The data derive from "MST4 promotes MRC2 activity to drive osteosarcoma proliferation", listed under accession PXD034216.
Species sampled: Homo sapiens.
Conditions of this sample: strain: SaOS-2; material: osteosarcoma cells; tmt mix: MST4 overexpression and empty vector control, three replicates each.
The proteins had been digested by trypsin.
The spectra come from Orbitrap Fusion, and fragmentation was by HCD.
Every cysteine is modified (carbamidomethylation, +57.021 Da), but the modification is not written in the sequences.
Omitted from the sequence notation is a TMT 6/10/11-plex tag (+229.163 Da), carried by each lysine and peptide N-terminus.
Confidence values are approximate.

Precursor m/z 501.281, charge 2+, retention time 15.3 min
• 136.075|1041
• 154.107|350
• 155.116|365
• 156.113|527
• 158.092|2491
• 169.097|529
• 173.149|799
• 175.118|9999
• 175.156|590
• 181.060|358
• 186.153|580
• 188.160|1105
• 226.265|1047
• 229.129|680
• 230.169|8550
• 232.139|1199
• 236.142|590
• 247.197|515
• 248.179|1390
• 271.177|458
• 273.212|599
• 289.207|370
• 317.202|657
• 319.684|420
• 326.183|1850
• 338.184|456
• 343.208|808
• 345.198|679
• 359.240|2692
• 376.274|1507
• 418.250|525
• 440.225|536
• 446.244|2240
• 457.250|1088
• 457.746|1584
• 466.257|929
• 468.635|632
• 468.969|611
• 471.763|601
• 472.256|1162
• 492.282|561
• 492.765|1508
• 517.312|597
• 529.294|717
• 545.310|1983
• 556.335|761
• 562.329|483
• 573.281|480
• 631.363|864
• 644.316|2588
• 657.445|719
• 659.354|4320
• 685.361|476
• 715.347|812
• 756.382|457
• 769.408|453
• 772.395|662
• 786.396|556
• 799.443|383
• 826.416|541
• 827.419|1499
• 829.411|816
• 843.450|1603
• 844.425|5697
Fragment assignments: 175.12: y1 | 343.21: y3 | 457.25: y4 | 229.13: y4(2+) | 685.36: y6 | 317.20: b1 | 446.24: b2 | 545.31: b3 | 659.35: b4 | 158.09: y1-NH3 | 326.18: y3-NH3 | 440.23: y4-NH3 | 289.21: a1 | 418.25: a2 | 517.31: a3 | 631.36: a4 | 492.77: p-NH3(2+) | 230.17: tag ion
Proposed sequence: SEVNPAR
Certainty: 0.90
Monoisotopic mass: 1000.5504 Da
Backbone bonds with an ion: 5 of 6
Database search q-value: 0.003
Source protein: Mitotic checkpoint serine/threonine-protein kinase BUB1 (BUB1, O43683)
Taxon: Homo sapiens
Order not fixed by the main ion series: P5-A6